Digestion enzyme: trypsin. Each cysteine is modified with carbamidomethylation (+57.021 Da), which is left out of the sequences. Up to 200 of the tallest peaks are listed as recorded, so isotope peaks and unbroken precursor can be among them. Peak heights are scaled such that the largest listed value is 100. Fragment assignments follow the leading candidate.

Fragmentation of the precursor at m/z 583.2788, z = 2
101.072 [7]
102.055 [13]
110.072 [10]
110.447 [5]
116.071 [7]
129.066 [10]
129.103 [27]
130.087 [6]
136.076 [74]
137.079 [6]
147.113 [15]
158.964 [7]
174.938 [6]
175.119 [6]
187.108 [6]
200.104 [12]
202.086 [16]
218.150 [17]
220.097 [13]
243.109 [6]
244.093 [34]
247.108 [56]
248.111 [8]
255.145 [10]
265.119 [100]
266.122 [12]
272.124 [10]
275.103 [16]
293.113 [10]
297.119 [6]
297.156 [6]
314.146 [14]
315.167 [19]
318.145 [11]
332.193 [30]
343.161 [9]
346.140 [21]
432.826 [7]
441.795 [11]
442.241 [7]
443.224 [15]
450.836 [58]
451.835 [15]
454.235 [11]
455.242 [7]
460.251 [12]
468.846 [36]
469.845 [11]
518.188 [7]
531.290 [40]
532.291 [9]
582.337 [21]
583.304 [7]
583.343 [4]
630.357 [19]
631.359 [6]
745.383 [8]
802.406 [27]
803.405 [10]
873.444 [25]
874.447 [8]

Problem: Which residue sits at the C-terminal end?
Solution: Lysine (K).

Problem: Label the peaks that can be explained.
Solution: 101.072 is immonium Q, 102.055 is a1, 129.066 is int AG, 129.103 is y1-H2O, 130.087 is y1-NH3, 136.076 is immonium Y, 137.079 is immonium Y M+1, 147.113 is y1, 200.104 is int AQ, 218.150 is y2, 243.109 is int QN, 244.093 is int AGD, 265.119 is a2, 266.122 is a2 M+1, 272.124 is int GDV, 275.103 is b2-H2O, 293.113 is b2, 314.146 is int AQN, 315.167 is y3-NH3, 332.193 is y3, 343.161 is int AGDV, 346.140 is b3-H2O, 442.241 is y4-H2O, 443.224 is y4-NH3, 460.251 is y4, 518.188 is b5-H2O, 531.290 is y5, 532.291 is y5 M+1, 630.357 is y6, 631.359 is y6 M+1, 745.383 is y7, 802.406 is y8, 803.405 is y8 M+1, 873.444 is y9, 874.447 is y9 M+1

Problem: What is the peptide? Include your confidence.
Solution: EYAGDVAQNAK, probability 99%